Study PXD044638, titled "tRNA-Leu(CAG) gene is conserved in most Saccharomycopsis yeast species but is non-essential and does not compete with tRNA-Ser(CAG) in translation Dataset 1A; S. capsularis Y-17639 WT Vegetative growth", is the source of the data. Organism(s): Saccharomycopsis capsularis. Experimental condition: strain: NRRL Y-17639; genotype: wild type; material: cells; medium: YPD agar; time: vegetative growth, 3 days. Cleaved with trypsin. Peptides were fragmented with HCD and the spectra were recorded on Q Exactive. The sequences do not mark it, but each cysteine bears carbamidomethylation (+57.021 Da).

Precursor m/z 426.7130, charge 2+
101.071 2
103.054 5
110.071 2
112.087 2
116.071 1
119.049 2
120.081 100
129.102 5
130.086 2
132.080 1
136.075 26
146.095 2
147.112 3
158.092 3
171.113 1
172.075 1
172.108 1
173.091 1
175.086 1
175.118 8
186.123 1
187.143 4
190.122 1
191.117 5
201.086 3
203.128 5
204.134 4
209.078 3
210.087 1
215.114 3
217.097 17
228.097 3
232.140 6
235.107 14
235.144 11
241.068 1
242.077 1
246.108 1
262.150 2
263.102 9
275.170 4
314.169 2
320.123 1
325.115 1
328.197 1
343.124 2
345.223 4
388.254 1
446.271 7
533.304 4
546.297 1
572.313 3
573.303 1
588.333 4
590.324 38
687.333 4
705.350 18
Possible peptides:
- FDGSTIGR: 0.99
Modified residues: none | Formula: C36H57N11O13 | Mass error: -2.7 ppm | Bonds covered: 7 of 7 | Observed mass: 851.411 Da
Ion assignments: 112.087 (R-NH3 immonium), 120.081 (F immonium), 158.092 (y1-NH3), 171.113 (int. IG), 175.118 (y1), 215.114 (y2-NH3), 228.097 (int. GST-H2O), 232.140 (y2), 235.107 (a2), 246.108 (int. GST), 263.102 (b2), 320.123 (b3), 328.197 (y3-NH3), 345.223 (y3), 446.271 (y4), 533.304 (y5), 572.313 (y6-H2O), 573.303 (y6-NH3), 590.324 (y6), 687.333 (y7-H2O), 705.350 (y7)